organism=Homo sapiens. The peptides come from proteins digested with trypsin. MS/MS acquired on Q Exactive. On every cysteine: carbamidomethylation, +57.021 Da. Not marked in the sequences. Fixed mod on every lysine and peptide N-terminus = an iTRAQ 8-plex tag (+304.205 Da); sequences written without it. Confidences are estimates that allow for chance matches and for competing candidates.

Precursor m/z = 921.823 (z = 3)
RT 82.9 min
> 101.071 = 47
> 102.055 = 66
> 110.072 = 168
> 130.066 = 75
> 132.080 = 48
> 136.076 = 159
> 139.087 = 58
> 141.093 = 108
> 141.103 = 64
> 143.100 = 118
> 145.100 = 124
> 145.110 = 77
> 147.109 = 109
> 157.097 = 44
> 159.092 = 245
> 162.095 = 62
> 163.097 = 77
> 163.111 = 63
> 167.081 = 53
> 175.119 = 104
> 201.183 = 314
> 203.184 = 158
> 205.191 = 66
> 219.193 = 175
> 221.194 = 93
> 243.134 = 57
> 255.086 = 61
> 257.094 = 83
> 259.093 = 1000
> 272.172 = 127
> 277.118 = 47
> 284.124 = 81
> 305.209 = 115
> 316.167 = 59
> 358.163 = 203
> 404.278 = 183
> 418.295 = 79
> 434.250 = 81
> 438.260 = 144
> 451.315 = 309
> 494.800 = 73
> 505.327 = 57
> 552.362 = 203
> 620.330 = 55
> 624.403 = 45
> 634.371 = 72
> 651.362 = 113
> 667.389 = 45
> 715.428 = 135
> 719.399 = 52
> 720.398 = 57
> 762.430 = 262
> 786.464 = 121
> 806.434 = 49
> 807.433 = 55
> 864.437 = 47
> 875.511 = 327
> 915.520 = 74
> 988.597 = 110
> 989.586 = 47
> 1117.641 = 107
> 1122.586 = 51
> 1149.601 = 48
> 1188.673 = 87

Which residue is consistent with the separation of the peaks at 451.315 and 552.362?
The gap is 101.047, which matches threonine (T), residue mass 101.048.

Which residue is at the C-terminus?
Lysine (K)

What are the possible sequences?
VTEQLIEAINNGDFEAYTK (0.99)

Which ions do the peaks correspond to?
101.071 imm(Q)
102.055 imm(E)
136.076 imm(Y)
305.209 intact tag
404.278 b1
451.315 y1
505.327 b2
552.362 y2
634.371 b3
715.428 y3
762.430 b4
786.464 y4
875.511 b5
915.520 y5
988.597 b6
1117.641 b7
1188.673 b8

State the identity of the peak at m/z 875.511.
The peak at m/z 875.511 is b5: the first 5 residues (VTEQL), charge 1+.

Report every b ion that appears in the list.
b1, b2, b3, b4, b5, b6, b7 and b8.

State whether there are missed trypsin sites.
Missed sites: 0.

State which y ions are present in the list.
y1, y2, y3, y4 and y5.